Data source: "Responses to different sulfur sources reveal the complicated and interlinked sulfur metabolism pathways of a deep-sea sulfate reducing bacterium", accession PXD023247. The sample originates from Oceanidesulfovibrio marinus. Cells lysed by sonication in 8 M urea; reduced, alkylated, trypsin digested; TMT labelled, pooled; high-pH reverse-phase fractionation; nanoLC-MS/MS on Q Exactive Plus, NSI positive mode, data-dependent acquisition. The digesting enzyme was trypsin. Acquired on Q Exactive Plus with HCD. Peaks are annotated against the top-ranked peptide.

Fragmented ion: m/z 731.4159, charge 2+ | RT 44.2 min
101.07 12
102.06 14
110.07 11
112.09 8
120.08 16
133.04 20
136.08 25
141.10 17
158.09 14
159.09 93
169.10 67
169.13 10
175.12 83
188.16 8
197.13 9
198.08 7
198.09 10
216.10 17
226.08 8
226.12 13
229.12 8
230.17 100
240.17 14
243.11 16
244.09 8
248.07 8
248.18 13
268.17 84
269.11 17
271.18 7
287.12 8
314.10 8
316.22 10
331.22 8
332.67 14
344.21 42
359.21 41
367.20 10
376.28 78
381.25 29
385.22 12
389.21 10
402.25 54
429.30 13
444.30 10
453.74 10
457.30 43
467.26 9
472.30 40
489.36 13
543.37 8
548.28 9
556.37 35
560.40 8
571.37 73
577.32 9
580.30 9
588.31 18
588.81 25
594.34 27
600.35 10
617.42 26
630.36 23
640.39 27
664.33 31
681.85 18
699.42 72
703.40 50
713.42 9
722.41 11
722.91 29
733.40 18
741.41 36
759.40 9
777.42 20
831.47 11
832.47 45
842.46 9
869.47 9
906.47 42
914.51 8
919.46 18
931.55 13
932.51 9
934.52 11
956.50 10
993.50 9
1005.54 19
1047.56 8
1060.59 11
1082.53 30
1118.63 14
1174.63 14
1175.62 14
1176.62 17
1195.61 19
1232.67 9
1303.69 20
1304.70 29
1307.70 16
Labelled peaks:
mz,ion
230.17,whole tag
175.12,y1
402.25,y4
832.47,b5
457.30,b2
344.21,b1
906.47,y8
556.37,b3
722.91,precursor-NH3++
630.36,y6
1005.54,y9
1176.62,b9 13C2
120.08,imm. F
1175.62,b9 13C
102.06,imm. E
158.09,y1-NH3
1118.63,y10
1174.63,b9
429.30,a2
931.55,b6
385.22,y4-NH3
1060.59,b7
722.41,precursor-H2O++
453.74,y8++
316.22,a1
759.40,y7
244.09,internal-EGG
226.08,internal-EGG-H2O
112.09,imm. R-NH3
914.51,b6-NH3
271.18,y2-NH3
Best match: [TMT6plex]-NLVFEVEGGIR [99%]
Mods: a TMT 6/10/11-plex tag on the N-terminus; Chemical formula: C63[13C]4H109N16[15N]O19; Matched intensity: 34%; Backbone bonds with an ion: 9 of 10; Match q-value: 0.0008; Precursor neutral mass: 1460.817 Da; Residues the ladder does not order: none